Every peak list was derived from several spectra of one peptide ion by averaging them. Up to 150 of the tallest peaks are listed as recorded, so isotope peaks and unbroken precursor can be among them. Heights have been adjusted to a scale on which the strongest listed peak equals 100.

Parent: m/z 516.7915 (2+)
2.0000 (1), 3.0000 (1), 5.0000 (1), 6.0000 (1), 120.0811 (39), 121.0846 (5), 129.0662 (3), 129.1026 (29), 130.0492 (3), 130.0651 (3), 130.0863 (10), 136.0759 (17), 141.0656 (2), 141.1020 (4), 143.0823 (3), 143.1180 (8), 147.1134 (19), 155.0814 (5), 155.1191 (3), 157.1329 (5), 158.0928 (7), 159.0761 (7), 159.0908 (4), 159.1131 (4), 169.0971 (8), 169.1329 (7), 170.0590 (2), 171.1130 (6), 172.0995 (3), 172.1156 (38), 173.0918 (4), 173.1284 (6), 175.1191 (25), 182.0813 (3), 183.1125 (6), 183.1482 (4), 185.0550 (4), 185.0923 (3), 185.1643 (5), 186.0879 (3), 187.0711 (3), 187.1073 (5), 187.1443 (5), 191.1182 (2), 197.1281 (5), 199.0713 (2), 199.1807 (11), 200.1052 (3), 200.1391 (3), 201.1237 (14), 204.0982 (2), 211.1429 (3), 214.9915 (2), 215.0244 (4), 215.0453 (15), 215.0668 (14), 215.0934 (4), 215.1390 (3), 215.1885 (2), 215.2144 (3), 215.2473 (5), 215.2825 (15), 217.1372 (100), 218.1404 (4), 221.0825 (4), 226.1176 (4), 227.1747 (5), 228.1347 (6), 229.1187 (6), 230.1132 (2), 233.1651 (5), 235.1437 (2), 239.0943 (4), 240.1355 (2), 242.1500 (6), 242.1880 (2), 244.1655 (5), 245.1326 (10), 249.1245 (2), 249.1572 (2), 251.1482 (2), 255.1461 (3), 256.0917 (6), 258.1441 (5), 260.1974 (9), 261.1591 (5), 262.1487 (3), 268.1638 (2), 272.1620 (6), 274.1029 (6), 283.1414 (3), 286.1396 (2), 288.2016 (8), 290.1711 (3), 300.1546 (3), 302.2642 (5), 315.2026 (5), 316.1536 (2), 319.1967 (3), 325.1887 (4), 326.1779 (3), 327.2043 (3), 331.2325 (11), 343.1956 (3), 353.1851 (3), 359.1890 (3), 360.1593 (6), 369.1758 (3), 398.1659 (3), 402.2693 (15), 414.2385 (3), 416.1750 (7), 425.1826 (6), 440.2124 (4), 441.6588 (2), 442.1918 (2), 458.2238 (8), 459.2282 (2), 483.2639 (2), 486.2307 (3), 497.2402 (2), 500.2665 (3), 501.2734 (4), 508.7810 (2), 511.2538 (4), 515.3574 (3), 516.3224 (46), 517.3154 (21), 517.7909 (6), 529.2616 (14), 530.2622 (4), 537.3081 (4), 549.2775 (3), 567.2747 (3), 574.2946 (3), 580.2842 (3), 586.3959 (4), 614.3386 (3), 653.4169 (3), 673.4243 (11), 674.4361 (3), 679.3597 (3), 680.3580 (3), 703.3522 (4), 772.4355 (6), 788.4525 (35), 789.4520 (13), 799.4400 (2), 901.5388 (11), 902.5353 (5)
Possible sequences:
1. MLDSAIAALK	very strong
Molecular formula: C45H81N11O14S
Calculated monoisotopic mass: 1031.5685 Da
Matched intensity: 32%
Backbone bonds with an ion: 8 of 9
Protein match: Flagellar hook-associated protein 3 (flgL, P29744)
Residues: 203-212
Fragment assignments: {"217.1372": "a2", "788.4525": "y8", "129.1026": "y1-H2O", "147.1134": "y1", "402.2693": "y4", "789.4520": "y8 M+1", "673.4243": "y7", "331.2325": "y3", "901.5388": "y9", "245.1326": "b2", "130.0863": "y1-NH3", "260.1974": "y2", "256.0917": "internal DSA-H2O", "360.1593": "b3", "272.1620": "internal SAI", "274.1029": "internal DSA", "902.5353": "y9 M+1", "586.3959": "y6", "218.1404": "a2 M+1", "327.2043": "internal AIAA", "674.4361": "y7 M+1", "343.1956": "internal SAIA", "242.1880": "y2-H2O", "316.1536": "internal LDS"}

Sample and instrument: Source organism: Escherichia coli. Ion dissociation was performed by HCD.